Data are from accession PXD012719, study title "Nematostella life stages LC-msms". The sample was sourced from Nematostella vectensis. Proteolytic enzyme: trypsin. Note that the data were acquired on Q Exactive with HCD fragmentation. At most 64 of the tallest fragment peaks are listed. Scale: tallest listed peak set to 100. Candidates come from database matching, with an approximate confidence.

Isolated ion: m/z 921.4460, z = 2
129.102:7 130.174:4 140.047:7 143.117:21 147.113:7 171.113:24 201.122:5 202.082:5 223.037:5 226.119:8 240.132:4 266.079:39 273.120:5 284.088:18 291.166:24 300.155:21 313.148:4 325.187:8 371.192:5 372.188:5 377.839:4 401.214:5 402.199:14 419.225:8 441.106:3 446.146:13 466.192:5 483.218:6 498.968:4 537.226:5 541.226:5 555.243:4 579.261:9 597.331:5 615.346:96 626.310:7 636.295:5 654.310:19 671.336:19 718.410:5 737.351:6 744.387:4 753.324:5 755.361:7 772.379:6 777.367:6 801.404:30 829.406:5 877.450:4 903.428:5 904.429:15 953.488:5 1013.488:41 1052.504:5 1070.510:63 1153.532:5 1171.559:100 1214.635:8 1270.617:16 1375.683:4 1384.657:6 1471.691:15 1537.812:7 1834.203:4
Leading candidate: GLEASNVTGPDGEPVQGSK
How sure: 0.99
Modifications: none
Calculated mass: 1840.8803 Da
Mass error: -1.5 ppm
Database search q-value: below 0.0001
Assigned peaks: 129.102 (y(1)-H2O); 143.117 (a(2)); 147.113 (y(1)); 171.113 (b(2)); 201.122 (int. VT); 202.082 (int. SN); 273.120 (int. ASN); 291.166 (y(3)); 300.155 (b(3)); 325.187 (int. PVQ); 371.192 (b(4)); 372.188 (int. ASNV); 401.214 (y(4)-H2O); 402.199 (y(4)-NH3); 419.225 (y(4)); 555.243 (b(6)-NH3); 597.331 (y(6)-H2O); 615.346 (y(6)); 654.310 (b(7)-NH3); 671.336 (b(7)); 744.387 (y(7)); 755.361 (b(8)-NH3); 772.379 (b(8)); 801.404 (y(8)); 829.406 (b(9)); 1013.488 (y(10)); 1052.504 (y(11)-H2O); 1070.510 (y(11)); 1171.559 (y(12)); 1270.617 (y(13)); 1384.657 (y(14)); 1471.691 (y(15))